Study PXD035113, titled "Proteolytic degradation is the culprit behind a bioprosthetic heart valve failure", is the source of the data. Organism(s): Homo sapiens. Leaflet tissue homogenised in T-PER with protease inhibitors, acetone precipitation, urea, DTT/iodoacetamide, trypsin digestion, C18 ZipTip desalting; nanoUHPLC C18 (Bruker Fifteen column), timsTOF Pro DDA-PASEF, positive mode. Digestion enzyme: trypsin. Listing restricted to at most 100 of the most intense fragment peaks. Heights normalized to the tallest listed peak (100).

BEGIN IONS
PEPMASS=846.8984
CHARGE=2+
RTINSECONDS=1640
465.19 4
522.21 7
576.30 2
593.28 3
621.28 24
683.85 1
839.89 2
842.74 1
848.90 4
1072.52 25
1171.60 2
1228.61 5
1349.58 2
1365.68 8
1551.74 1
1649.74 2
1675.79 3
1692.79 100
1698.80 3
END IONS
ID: (+26)-DWHGVPGQVDAAMAGR (35%)
Fragment ions:
m/z 576.30: y6
m/z 1072.52: y11
m/z 1171.60: y12
m/z 1228.61: y13
m/z 1365.68: y14
m/z 1551.74: y15
m/z 465.19: b3
m/z 522.21: b4
m/z 621.28: b5
m/z 593.28: a5
m/z 1692.79: precursor